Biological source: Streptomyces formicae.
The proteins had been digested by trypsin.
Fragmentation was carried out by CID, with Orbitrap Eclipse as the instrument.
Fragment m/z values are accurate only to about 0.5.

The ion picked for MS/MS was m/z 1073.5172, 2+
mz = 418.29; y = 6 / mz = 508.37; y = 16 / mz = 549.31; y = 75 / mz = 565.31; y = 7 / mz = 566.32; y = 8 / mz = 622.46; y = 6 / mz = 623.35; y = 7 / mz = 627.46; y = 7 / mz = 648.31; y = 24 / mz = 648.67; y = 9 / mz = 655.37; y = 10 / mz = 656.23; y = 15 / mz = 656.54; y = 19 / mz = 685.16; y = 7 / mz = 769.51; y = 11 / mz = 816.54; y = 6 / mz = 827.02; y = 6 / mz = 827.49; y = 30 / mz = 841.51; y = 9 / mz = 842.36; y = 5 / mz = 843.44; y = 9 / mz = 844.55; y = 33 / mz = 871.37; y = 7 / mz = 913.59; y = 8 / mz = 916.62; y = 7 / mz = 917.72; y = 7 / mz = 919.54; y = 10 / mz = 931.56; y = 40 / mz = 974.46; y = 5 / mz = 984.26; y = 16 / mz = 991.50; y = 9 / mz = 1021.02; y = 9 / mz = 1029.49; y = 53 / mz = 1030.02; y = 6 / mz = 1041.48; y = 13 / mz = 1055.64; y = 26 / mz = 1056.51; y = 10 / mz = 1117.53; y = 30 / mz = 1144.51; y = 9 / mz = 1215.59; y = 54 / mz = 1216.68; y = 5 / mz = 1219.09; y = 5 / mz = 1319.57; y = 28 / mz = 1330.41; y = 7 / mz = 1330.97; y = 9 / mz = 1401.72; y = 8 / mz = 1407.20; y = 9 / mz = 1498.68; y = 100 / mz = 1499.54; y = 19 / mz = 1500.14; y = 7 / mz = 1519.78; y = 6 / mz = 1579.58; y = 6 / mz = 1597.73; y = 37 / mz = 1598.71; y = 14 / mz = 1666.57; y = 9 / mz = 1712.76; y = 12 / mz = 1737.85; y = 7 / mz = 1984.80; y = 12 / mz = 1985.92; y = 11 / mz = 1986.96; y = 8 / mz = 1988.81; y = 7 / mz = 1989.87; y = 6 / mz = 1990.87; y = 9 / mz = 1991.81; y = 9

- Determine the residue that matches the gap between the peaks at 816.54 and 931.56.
  A gap of 115.02 fits aspartate (D), residue mass 115.03.

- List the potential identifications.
  [TMTpro]-EDVPADADSDTVFAAYR (0.99)

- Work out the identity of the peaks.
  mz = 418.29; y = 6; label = none / mz = 508.37; y = 16; label = none / mz = 549.31; y = 75; label = b2 / mz = 565.31; y = 7; label = none / mz = 566.32; y = 8; label = none / mz = 622.46; y = 6; label = none / mz = 623.35; y = 7; label = none / mz = 627.46; y = 7; label = y5 / mz = 648.31; y = 24; label = b3 / mz = 648.67; y = 9; label = none / mz = 655.37; y = 10; label = none / mz = 656.23; y = 15; label = none / mz = 656.54; y = 19; label = none / mz = 685.16; y = 7; label = none / mz = 769.51; y = 11; label = none / mz = 816.54; y = 6; label = b5 / mz = 827.02; y = 6; label = none / mz = 827.49; y = 30; label = y7 / mz = 841.51; y = 9; label = none / mz = 842.36; y = 5; label = none / mz = 843.44; y = 9; label = none / mz = 844.55; y = 33; label = none / mz = 871.37; y = 7; label = none / mz = 913.59; y = 8; label = b6-H2O / mz = 916.62; y = 7; label = none / mz = 917.72; y = 7; label = none / mz = 919.54; y = 10; label = none / mz = 931.56; y = 40; label = b6 / mz = 974.46; y = 5; label = a7 / mz = 984.26; y = 16; label = none / mz = 991.50; y = 9; label = none / mz = 1021.02; y = 9; label = none / mz = 1029.49; y = 53; label = y9 / mz = 1030.02; y = 6; label = none / mz = 1041.48; y = 13; label = none / mz = 1055.64; y = 26; label = none / mz = 1056.51; y = 10; label = none / mz = 1117.53; y = 30; label = b8 / mz = 1144.51; y = 9; label = y10 / mz = 1215.59; y = 54; label = y11 / mz = 1216.68; y = 5; label = y11 M+1 / mz = 1219.09; y = 5; label = none / mz = 1319.57; y = 28; label = b10 / mz = 1330.41; y = 7; label = none / mz = 1330.97; y = 9; label = none / mz = 1401.72; y = 8; label = y13 / mz = 1407.20; y = 9; label = none / mz = 1498.68; y = 100; label = y14 / mz = 1499.54; y = 19; label = y14 M+1 / mz = 1500.14; y = 7; label = none / mz = 1519.78; y = 6; label = b12 / mz = 1579.58; y = 6; label = none / mz = 1597.73; y = 37; label = y15 / mz = 1598.71; y = 14; label = y15 M+1 / mz = 1666.57; y = 9; label = none / mz = 1712.76; y = 12; label = y16 / mz = 1737.85; y = 7; label = b14 / mz = 1984.80; y = 12; label = none / mz = 1985.92; y = 11; label = none / mz = 1986.96; y = 8; label = none / mz = 1988.81; y = 7; label = none / mz = 1989.87; y = 6; label = none / mz = 1990.87; y = 9; label = none / mz = 1991.81; y = 9; label = none

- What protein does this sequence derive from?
  Acireductone dioxygenase (mtnD, A0A291Q4U7), residues 43 to 59.

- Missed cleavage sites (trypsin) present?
  Missed cleavages: none.